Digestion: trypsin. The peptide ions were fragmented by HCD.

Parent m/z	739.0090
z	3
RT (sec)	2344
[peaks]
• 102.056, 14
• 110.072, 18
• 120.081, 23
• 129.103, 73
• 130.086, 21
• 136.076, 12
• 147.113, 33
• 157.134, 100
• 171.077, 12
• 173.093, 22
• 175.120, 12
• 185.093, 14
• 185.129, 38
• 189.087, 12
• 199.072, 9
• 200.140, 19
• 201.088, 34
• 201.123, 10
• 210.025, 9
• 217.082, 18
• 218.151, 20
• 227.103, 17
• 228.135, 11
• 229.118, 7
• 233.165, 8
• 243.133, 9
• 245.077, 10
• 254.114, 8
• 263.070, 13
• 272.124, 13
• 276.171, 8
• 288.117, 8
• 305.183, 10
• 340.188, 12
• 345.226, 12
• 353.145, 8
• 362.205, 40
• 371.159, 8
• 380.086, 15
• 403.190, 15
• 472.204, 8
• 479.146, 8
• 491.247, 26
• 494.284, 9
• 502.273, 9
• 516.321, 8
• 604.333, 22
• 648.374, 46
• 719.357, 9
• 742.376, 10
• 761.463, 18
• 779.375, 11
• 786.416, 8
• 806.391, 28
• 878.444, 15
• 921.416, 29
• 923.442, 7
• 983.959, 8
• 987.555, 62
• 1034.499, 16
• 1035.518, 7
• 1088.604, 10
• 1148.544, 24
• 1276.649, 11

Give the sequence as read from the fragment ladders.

With m/z 739.0090 and charge 3+, the precursor has a neutral mass of 2214.005 Da.

y series, C-terminal residue first, counted from water plus a proton (19.018):
y1 147.113: +128.095 = K
y2 218.151: +71.038 = A
y3 305.183: +87.032 = S
y4 362.205: +57.022 = G
y5 491.247: +129.042 = E
y6 604.333: +113.086 = L/I
y7 719.357: +115.024 = D
y8 806.391: +87.034 = S
y9 921.416: +115.025 = D
y10 1034.499: +113.083 = L/I
y11 1148.544: +114.045 = N
y12 1276.649: +128.105 = K
Beyond the last y ion, up to the whole peptide (MH+): 938.36 = a gap that this step does not resolve

Putting the steps together: [938.36 Da]KNLDSDLEGSAK. This is not a full sequence. Any L could be I.

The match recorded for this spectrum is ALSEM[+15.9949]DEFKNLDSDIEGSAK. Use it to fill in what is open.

The gap of 938.36 is ALSEM[+15.9949]DEF, calculated 938.369.
Total: 2214.000 Da calculated, 2214.005 Da from the precursor.

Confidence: 99%
Peak labels: 147.113 y(1)+; 218.151 y(2)+; 305.183 y(3)+; 362.205 y(4)+; 491.247 y(5)+; 604.333 y(6)+; 719.357 y(7)+; 806.391 y(8)+; 921.416 y(9)+; 1034.499 y(10)+; 1148.544 y(11)+; 1276.649 y(12)+; 185.129 b(2)+; 129.103 y(1)-H2O+; 130.086 y(1)-NH3+; 200.140 y(2)-H2O+; 201.123 y(2)-NH3+; 173.093 y(4)-NH3++; 157.134 a(2)+; 189.087 SE-CO internal; 199.072 SE-H2O internal; 217.082 SE internal; 228.135 NL internal; 229.118 LD internal; 243.133 IE internal; 245.077 DE internal; 263.070 M[+15.9949]D internal; 276.171 FK internal; 479.146 SEM[+15.9949]D internal; 102.056 imm. E; 120.081 imm. F
Another precursor seems to contribute: AESTTPELPSFAVK [z=2] - 201.088 b(2)+; 288.117 b(3)+; 648.374 y(6)+; 761.463 y(7)+; 987.555 y(9)+; 1088.604 y(10)+